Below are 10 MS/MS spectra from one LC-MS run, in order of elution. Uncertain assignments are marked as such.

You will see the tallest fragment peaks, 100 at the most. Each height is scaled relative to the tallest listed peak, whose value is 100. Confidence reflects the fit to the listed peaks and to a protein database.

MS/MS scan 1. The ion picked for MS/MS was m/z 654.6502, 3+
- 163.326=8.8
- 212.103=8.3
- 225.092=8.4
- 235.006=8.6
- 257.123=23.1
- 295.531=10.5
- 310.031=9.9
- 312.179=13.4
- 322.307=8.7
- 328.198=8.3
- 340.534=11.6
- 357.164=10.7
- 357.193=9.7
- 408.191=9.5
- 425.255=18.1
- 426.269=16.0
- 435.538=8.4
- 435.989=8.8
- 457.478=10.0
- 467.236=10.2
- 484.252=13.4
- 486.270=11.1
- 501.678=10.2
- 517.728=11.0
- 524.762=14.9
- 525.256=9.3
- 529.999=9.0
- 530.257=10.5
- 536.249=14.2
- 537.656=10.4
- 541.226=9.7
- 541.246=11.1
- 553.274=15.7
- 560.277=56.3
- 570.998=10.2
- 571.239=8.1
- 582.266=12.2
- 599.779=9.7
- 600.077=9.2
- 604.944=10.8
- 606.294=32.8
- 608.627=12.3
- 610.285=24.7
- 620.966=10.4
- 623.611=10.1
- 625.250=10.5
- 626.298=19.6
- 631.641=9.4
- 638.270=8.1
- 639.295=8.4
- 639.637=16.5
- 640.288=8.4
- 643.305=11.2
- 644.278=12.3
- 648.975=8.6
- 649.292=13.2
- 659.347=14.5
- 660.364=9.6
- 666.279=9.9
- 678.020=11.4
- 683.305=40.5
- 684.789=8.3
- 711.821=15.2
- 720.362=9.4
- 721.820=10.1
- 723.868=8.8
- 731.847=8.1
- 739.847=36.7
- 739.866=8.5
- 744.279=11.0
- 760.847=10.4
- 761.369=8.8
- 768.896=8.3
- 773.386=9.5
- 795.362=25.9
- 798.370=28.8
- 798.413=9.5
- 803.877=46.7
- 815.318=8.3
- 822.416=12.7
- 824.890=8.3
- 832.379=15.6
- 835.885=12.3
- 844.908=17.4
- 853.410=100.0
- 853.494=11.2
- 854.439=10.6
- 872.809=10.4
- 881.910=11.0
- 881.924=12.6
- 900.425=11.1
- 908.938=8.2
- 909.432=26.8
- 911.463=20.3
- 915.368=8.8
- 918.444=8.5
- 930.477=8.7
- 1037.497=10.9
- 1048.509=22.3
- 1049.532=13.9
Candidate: (cam)-AQVQLDSDHLEEDIHR (moderate)
What each peak is: 257.12 [b2] | 312.18 [y2] | 328.20 [a3] | 425.26 [y3] | 484.25 [b4] | 517.73 [b9-NH3 2+] | 524.76 [y8 2+] | 582.27 [y9 2+] | 648.98 [p-NH3 3+] | 683.31 [y11 2+] | 711.82 [b12 2+] | 739.85 [y12 2+] | 795.36 [y13-NH3 2+] | 798.37 [y6] | 803.88 [y13 2+] | 844.91 [y14-NH3 2+] | 853.41 [y14 2+] | 908.94 [y15-NH3 2+] | 911.46 [y7] | 1048.51 [y8]

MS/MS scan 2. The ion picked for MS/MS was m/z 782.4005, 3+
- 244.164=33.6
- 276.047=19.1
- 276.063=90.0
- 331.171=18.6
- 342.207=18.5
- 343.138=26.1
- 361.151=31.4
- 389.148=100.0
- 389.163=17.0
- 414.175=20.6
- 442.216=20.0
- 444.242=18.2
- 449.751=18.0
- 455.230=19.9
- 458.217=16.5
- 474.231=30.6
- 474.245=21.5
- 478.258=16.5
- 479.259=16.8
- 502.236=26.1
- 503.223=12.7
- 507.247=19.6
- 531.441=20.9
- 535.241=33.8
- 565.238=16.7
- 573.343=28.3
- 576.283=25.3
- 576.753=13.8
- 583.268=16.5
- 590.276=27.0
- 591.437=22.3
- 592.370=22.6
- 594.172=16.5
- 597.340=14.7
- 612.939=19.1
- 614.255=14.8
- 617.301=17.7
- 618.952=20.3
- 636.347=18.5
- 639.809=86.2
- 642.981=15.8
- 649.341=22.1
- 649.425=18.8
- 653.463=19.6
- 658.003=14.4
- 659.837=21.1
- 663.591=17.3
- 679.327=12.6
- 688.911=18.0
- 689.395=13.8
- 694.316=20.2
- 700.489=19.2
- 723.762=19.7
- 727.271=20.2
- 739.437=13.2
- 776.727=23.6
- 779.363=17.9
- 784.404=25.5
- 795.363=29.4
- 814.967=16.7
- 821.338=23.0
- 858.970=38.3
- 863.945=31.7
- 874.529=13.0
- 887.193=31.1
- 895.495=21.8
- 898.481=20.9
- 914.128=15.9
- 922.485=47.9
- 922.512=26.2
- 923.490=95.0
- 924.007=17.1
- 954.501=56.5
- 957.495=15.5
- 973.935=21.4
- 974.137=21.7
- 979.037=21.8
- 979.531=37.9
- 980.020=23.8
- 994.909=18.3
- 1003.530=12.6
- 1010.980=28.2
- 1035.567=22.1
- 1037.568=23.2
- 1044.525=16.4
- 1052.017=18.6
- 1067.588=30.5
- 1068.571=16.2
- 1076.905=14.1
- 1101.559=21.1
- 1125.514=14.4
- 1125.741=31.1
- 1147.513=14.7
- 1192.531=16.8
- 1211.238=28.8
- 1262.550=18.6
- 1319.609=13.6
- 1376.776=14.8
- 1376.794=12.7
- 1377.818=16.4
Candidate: C(cam)DLIESNHPIVLGPNNTNLPK (strong)
Modifications: carbamidomethylation on C1
Molecular formula: C101H165N29O33S
Specificity: one end was not made by the enzyme
What each peak is: 244.16 [y2] | 276.06 [b2] | 361.15 [a3] | 389.15 [b3] | 502.24 [b4] | 590.28 [b10 2+] | 639.81 [b11 2+] | 688.91 [y13 2+] | 776.73 [p-NH3 3+] | 922.49 [y17 2+] | 954.50 [y9] | 979.04 [y18 2+] | 979.53 [y18 2+ iso1] | 1035.57 [y19 2+] | 1067.59 [y10] | 1376.79 [y13]

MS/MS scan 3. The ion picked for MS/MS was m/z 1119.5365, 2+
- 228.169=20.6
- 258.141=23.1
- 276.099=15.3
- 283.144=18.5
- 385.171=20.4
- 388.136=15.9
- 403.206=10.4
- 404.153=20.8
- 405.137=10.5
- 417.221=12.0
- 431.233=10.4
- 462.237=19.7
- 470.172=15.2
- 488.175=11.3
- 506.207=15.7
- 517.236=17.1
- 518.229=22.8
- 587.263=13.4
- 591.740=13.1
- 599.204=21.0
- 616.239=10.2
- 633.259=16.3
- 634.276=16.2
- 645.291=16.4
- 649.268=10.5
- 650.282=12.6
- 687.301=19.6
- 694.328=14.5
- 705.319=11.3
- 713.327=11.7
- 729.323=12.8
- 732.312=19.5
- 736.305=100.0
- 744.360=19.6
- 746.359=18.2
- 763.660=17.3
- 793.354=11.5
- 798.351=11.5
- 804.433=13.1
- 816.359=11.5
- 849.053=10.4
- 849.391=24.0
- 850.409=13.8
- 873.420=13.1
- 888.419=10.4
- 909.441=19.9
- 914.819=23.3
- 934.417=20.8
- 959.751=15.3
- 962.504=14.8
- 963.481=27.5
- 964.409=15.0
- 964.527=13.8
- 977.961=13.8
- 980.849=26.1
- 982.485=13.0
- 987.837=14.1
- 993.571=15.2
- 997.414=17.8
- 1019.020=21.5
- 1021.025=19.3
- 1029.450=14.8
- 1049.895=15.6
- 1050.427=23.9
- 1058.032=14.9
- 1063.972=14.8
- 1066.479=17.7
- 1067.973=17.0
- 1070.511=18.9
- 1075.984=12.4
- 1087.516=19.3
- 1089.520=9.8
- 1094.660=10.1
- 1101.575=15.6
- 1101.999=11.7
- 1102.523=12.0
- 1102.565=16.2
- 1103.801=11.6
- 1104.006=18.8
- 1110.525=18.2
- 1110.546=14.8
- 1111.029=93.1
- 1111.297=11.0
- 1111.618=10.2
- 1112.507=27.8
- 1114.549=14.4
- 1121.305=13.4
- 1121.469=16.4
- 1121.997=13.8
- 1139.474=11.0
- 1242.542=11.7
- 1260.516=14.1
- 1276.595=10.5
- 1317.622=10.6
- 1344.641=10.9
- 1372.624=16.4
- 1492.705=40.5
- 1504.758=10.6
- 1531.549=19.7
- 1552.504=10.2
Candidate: QM(ox)QTQISETNVILSMDNNR (very strong)
Modifications: oxidation on M2
Molecular formula: C89H152N28O35S2
Specificity: one end was not made by the enzyme
What each peak is: 276.10 [b2] | 403.21 [y3] | 404.15 [b3] | 488.18 [b4-NH3] | 518.23 [y4] | 616.24 [b5-NH3] | 633.26 [b5] | 649.27 [y5] | 694.33 [y12-H2O 2+] | 729.32 [b6-NH3] | 736.31 [y6] | 746.36 [b6] | 816.36 [b7-NH3] | 849.39 [y7] | 909.44 [y16-NH3 2+] | 1110.53 [p-H2O 2+] | 1111.03 [p-NH3 2+] | 1276.60 [b11] | 1372.62 [b12-NH3] | 1492.71 [y13]

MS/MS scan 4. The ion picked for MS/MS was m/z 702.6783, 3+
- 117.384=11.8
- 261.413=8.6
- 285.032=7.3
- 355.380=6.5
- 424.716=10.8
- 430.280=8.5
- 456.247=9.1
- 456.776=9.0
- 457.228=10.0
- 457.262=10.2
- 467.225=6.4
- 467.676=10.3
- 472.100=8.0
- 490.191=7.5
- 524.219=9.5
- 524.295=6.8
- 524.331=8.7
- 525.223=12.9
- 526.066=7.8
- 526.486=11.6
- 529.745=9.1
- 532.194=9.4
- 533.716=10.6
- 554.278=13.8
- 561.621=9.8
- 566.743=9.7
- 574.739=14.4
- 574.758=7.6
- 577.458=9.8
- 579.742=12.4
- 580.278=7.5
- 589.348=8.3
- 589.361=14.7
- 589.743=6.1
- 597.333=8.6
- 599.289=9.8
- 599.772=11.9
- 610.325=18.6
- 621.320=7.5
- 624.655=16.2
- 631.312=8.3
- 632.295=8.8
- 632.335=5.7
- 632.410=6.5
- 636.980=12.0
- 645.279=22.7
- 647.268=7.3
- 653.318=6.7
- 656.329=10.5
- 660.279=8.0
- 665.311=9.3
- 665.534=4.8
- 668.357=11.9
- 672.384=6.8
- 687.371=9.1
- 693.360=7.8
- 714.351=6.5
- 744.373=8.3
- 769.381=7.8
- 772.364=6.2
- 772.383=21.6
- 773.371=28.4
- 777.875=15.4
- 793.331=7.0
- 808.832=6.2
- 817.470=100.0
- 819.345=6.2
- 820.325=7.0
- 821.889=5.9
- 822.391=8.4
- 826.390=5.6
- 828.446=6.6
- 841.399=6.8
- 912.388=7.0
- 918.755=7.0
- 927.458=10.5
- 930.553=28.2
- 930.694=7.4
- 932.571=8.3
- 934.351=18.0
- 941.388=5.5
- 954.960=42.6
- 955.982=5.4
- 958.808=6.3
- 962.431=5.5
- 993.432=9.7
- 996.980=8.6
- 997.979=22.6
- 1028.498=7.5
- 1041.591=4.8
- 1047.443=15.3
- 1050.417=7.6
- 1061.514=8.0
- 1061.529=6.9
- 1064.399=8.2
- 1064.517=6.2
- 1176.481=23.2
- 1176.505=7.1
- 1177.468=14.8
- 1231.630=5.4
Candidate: IPH(cam)FGYC(cam)DEIDLTELVK (very weak); else (cam)-IPHFGYC(cam)DEIDLTELVK (very weak)
What each peak is (best match): 456.78 [y8-H2O 2+] | 457.26 [y8-NH3 2+] | 524.22 [b8 2+] | 579.74 [b9-H2O 2+] | 589.36 [y5] | 645.28 [b10 2+] | 772.38 [b6] | 777.88 [y13 2+] | 817.47 [y7] | 930.55 [y8] | 996.98 [y16 2+] | 1041.59 [y9-H2O] | 1047.44 [b8] | 1176.48 [b9]

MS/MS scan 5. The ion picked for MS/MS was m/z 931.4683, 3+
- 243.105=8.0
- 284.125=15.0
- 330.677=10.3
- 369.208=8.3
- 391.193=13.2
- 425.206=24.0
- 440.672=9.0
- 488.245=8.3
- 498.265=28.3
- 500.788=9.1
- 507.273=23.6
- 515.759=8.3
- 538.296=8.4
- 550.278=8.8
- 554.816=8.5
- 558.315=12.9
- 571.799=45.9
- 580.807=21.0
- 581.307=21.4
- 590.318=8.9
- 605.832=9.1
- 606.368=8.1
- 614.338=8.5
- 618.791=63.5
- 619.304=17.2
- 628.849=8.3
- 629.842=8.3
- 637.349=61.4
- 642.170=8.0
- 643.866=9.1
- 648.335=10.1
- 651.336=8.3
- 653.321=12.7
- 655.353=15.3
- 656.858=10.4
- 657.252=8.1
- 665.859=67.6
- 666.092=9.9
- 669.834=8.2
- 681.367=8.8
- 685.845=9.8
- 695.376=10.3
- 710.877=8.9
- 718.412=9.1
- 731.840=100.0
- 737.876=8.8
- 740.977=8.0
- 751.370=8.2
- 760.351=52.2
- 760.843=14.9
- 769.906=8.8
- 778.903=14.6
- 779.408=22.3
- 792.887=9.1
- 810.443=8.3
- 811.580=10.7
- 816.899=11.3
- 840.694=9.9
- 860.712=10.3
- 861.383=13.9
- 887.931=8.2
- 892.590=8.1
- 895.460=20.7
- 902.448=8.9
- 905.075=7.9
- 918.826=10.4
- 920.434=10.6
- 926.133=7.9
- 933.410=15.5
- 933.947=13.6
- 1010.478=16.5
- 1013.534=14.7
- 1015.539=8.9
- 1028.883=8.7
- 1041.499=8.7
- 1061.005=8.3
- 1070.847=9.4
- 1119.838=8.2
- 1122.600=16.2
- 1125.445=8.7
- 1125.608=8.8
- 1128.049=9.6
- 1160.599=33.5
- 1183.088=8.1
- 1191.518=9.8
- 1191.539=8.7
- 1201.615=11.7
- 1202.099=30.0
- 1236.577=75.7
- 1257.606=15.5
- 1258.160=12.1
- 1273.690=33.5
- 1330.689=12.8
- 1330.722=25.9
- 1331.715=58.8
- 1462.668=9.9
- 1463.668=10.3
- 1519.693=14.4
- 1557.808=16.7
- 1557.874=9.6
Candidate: SVSRPQTGLSFLGPEPEDLEDLYSR (strong)
Modifications: none
Molecular formula: C122H190N32O43
Specificity: one end was not made by the enzyme
What each peak is: 284.13 [int GPE] | 498.27 [b10-H2O 2+] | 507.27 [b10 2+] | 538.30 [y4] | 571.80 [b11-H2O 2+] | 580.81 [b11 2+] | 581.31 [b11 2+ iso1] | 618.79 [y10 2+] | 637.35 [b12 2+] | 653.32 [y5] | 655.35 [b6] | 656.86 [b13-H2O 2+] | 665.86 [b13 2+] | 731.84 [y12 2+] | 760.35 [y13 2+] | 769.91 [b15-H2O 2+] | 778.90 [b15 2+] | 779.41 [b15 2+ iso1] | 816.90 [y14 2+] | 895.46 [y7] | 902.45 [y24 3+] | 933.95 [y16 2+] | 1010.48 [y8] | 1013.53 [b10] | 1061.01 [y19-NH3 2+] | 1128.05 [b21 2+] | 1160.60 [b11] | 1236.58 [y10] | 1257.61 [b23-NH3 2+] | 1273.69 [b12] | 1330.72 [b13] | 1462.67 [y12] | 1463.67 [y12 iso1] | 1519.69 [y13]

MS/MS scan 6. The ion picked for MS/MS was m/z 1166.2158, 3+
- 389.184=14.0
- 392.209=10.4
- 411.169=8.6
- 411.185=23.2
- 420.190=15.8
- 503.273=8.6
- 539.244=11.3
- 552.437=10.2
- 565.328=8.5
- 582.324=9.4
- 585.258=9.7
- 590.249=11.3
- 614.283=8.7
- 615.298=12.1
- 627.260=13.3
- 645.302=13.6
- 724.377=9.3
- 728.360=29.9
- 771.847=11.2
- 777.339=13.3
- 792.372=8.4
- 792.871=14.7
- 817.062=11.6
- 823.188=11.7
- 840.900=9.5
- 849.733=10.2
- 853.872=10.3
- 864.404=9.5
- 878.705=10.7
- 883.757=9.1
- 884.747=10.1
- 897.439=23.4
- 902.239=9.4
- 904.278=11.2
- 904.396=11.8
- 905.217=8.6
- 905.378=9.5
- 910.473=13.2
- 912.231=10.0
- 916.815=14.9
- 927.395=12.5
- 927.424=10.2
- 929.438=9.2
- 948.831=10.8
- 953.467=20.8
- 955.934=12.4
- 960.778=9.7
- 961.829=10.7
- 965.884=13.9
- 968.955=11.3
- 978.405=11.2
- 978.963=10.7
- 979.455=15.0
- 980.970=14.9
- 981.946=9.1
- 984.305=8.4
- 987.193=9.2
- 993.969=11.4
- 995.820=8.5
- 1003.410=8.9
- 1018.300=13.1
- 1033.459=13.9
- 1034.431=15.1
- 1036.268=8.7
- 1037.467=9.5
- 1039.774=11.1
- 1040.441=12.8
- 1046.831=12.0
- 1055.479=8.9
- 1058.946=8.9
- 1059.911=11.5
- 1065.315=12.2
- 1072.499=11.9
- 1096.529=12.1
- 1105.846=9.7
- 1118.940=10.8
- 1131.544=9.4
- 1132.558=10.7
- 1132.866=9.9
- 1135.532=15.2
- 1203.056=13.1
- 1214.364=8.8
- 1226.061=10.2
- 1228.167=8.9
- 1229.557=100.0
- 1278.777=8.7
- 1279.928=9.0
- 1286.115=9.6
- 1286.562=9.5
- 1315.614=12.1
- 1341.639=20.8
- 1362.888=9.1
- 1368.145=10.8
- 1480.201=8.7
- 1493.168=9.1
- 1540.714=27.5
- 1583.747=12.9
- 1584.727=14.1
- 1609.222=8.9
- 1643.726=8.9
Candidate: FGYGYGPYQPVPEQPLYPQPYQPQYQQYT (strong)
Modifications: none
Molecular formula: C168H222N36O47
Specificity: one end was not made by the enzyme
What each peak is: 389.18 [int PYQ] | 411.19 [y3] | 420.19 [int QYQ] | 539.24 [y4] | 627.26 [b6-H2O] | 645.30 [int PQYQQ] | 728.36 [int PEQPLY] | 905.38 [b8] | 927.42 [y7] | 1033.46 [b9] | 1037.47 [y8-H2O] | 1055.48 [y8] | 1229.56 [b11] | 1315.61 [y10] | 1540.71 [y12] | 1583.75 [b14]

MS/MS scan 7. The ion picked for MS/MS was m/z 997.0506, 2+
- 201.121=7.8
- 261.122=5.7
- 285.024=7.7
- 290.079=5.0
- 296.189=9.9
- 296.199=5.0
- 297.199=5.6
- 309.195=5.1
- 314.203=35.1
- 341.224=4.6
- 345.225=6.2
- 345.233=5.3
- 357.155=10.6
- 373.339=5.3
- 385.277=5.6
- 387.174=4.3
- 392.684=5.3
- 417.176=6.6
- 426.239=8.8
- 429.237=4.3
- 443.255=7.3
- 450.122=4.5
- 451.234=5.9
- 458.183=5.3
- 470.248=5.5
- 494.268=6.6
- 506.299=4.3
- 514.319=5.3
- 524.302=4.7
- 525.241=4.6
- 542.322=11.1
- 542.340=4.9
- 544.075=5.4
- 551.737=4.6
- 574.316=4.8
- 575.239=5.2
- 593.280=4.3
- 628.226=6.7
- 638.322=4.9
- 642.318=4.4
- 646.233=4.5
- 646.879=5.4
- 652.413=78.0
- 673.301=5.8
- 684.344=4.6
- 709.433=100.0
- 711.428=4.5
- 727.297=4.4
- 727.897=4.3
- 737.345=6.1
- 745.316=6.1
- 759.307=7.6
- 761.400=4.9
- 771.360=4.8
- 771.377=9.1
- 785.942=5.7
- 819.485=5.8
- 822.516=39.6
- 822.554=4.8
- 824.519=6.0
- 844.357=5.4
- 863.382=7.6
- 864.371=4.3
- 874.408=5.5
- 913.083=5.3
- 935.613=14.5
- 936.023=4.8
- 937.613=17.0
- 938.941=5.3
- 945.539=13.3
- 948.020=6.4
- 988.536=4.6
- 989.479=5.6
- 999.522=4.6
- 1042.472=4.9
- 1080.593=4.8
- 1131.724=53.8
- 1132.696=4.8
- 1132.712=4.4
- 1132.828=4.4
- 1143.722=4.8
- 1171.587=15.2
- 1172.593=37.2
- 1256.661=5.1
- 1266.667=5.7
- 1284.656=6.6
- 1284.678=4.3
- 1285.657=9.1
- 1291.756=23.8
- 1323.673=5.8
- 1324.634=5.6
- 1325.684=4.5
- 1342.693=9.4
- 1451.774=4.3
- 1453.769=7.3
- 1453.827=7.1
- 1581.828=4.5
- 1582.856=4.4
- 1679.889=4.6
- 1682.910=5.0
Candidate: VTIVEC(cam)C(cam)PVLLGPPLLGR (very strong)
Modifications: carbamidomethylation on C6 and carbamidomethylation on C7
Molecular formula: C89H153N23O24S2
Specificity: one end was not made by the enzyme
What each peak is: 201.12 [b2] | 290.08 [int EC(cam)] | 296.20 [b3-H2O] | 314.20 [b3] | 345.23 [y3] | 514.32 [a5] | 524.30 [b5-H2O] | 542.32 [b5] | 652.41 [y6] | 684.34 [b6-H2O] | 709.43 [y7] | 822.52 [y8] | 844.36 [b7-H2O] | 935.61 [y9] | 988.54 [p-NH3 2+] | 1131.72 [y11] | 1171.59 [b10] | 1266.67 [b11-H2O] | 1284.68 [b11] | 1291.76 [y12] | 1323.67 [b12-H2O] | 1451.77 [y13] | 1679.89 [y15]

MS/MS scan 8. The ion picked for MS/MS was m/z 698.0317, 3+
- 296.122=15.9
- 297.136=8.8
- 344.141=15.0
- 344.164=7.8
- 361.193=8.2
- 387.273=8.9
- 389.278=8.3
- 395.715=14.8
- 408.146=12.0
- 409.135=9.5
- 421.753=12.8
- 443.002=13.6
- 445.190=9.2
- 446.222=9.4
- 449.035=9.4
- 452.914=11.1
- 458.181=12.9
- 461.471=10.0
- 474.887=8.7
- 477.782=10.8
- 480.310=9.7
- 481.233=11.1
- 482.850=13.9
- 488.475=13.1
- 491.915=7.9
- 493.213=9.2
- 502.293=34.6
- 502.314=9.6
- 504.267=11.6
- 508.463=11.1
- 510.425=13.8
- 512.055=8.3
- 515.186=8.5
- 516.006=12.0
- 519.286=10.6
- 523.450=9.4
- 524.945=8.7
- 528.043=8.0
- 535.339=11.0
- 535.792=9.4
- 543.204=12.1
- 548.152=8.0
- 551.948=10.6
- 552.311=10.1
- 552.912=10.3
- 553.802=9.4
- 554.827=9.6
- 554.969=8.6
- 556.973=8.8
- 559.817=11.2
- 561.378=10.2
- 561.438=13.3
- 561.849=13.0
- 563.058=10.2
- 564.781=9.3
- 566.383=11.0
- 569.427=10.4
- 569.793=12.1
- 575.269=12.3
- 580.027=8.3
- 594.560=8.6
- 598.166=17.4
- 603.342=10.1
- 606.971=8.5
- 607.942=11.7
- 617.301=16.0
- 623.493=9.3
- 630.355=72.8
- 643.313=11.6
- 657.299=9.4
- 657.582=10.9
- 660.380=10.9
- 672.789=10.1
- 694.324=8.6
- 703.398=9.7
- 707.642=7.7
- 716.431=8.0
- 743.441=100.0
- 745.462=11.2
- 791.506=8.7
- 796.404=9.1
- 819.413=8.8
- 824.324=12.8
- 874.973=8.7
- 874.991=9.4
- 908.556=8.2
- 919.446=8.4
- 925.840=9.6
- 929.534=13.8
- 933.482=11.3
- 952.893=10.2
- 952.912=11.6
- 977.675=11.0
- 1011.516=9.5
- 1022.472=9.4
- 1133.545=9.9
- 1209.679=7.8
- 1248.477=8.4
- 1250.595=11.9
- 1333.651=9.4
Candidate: EDVTLEHLPESVLQDVIR (very strong)
Modifications: none
Molecular formula: C91H150N24O32
Specificity: one end was not made by the enzyme
What each peak is: 344.14 [b3] | 387.27 [y3] | 421.75 [y7 2+] | 445.19 [b4] | 502.29 [y4] | 630.36 [y5] | 703.40 [y12 2+] | 743.44 [y6] | 874.97 [y15 2+] | 919.45 [b8-H2O] | 929.53 [y8] | 1250.60 [b11]

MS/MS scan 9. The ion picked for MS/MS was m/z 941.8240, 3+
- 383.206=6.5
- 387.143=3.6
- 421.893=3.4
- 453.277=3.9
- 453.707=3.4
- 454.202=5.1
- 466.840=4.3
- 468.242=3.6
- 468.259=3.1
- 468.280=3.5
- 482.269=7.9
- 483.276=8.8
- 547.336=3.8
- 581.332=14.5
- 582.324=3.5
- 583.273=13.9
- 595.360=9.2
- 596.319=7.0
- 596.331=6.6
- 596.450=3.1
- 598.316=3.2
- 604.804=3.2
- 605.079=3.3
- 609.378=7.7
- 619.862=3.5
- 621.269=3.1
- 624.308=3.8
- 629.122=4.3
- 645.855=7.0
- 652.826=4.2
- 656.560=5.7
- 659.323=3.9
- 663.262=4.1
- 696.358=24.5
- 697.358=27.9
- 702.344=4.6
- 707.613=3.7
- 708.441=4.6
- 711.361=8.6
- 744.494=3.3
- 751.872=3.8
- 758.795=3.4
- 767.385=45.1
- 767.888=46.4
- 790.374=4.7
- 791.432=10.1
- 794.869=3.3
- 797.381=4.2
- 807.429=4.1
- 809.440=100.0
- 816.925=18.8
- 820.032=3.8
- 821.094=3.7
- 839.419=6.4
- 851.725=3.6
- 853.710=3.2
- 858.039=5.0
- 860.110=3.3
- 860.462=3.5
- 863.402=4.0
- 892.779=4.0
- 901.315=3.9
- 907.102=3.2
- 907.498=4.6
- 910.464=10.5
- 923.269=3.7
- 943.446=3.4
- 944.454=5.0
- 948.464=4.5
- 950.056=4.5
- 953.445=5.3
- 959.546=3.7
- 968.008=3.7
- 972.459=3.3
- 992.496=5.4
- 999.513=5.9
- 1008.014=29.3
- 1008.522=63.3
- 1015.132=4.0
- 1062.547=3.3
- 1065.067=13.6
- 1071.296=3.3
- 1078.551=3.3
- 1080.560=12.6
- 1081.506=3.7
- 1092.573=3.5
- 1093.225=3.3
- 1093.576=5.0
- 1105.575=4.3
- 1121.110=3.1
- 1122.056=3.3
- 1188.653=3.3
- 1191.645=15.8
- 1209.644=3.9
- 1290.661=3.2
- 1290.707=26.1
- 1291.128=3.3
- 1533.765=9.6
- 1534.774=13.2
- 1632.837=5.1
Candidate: LDPQELLPWVVPNNQGIAQEEALHL (very strong)
Modifications: none
Molecular formula: C128H199N33O39
Specificity: one end was not made by the enzyme
What each peak is: 383.21 [int PWV] | 453.28 [y4] | 454.20 [int PNNQ] | 468.24 [int PQEL] | 581.33 [int PQELL] | 582.32 [y5] | 583.27 [b5] | 624.31 [int PNNQGI] | 652.83 [y12-H2O 2+] | 696.36 [b6] | 711.36 [y6] | 767.39 [y14 2+] | 767.89 [y14 2+ iso1] | 791.43 [b7-H2O] | 809.44 [b7] | 816.93 [y15 2+] | 839.42 [y7] | 910.46 [y8] | 999.51 [y18-NH3 2+] | 1008.01 [y18 2+] | 1008.52 [y18 2+ iso1] | 1062.55 [y10-H2O] | 1080.56 [y10] | 1092.57 [b9] | 1121.11 [y20 2+] | 1191.65 [b10] | 1290.71 [b11] | 1533.77 [y14] | 1534.77 [y14 iso1] | 1632.84 [y15]

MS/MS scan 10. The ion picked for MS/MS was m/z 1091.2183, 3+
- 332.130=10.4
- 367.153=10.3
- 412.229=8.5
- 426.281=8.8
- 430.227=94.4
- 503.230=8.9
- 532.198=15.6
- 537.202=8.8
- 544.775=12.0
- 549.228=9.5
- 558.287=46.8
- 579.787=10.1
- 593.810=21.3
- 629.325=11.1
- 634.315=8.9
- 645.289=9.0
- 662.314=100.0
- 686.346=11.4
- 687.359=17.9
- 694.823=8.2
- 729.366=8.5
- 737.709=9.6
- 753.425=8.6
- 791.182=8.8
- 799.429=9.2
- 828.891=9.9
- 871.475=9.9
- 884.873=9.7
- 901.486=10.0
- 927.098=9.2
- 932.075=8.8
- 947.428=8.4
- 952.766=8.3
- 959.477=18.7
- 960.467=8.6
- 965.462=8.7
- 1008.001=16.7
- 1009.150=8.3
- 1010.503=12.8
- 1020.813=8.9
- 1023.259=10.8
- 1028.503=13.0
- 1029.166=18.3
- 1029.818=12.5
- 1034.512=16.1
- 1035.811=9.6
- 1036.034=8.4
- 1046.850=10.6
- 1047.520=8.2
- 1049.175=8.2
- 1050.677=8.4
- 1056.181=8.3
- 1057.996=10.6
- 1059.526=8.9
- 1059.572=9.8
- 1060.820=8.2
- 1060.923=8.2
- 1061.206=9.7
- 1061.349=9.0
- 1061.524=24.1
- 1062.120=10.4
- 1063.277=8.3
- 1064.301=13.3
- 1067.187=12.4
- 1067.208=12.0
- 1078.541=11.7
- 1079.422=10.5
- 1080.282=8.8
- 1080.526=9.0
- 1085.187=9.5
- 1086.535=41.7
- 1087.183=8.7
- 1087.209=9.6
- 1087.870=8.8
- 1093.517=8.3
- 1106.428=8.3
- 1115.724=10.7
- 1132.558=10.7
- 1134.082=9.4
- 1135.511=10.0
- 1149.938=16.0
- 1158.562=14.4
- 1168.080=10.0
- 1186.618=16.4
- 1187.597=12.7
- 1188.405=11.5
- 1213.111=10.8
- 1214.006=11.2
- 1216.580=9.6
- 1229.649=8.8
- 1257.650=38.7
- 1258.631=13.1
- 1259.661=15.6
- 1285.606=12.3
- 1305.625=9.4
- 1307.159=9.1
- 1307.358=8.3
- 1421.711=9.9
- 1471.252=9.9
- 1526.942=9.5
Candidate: QQEYLPSLQVAPEIIQEFC(cam)QALQQPDAK (strong)
Modifications: carbamidomethylation on C19
Molecular formula: C145H227N37O47S
Specificity: one end was not made by the enzyme
What each peak is: 430.23 [y4] | 532.20 [b4-NH3] | 549.23 [b4] | 558.29 [y5] | 579.79 [y10 2+] | 634.32 [a5] | 645.29 [b5-NH3] | 662.31 [b5] | 686.35 [y6] | 799.43 [y7] | 959.48 [b8] | 1008.00 [y17 2+] | 1034.51 [y18-H2O 2+] | 1158.56 [y10] | 1186.62 [b10] | 1229.65 [a11] | 1257.65 [b11] | 1305.63 [y11]

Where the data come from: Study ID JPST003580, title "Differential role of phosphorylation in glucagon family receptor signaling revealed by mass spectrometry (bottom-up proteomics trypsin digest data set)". Organism of origin: Homo sapiens. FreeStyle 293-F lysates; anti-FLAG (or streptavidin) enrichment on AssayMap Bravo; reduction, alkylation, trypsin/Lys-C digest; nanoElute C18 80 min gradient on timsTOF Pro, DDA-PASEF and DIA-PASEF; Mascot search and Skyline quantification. Sample conditions: strain: FreeStyle 293-F; material: cells; treatment: vehicle (DMSO); time: 10 min. Protein digestion was performed with trypsin.